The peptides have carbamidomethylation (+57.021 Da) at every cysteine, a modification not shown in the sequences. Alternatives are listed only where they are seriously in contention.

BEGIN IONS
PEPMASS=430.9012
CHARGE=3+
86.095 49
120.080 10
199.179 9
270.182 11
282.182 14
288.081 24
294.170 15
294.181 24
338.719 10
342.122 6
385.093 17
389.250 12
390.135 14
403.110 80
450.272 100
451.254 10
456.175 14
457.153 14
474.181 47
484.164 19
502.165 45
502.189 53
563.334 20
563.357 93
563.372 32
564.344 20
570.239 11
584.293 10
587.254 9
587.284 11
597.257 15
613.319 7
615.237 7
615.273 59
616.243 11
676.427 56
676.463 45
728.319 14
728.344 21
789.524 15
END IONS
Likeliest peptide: DGDDVIIIGVFK
ID confidence: 0.99
Chemical formula: C59H95N13O19
Precursor error: -3.8 ppm
Share of listed intensity explained: 58%
Backbone bonds with an ion: 7 of 11
Protein match: Protein disulfide-isomerase A4 (PDIA4, P13667)
Location: 302-313
Fragment assignments:
y4 450.272
y5 563.357
b4 403.110
b6 615.273
y6 676.427
immonium L/I 86.095
y2 294.181
b3 288.081
b7 728.344
b5-H2O 484.164
b4-H2O 385.093
b6-H2O 597.257
y7 789.524
y5 2+ 282.182
int(IGV) 270.182
y6 2+ 338.719
immonium F 120.080

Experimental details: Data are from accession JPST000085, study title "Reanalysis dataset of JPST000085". The material is from Homo sapiens. Deep single-shot proteome profiling of a human induced pluripotent stem cell line using a two-meter monolithic silica C18 capillary column without prefractionation. There are no experimental groups; runs appear to be repeated analyses of three samples. The proteins underwent trypsin digestion. The instrument used was TripleTOF 5600.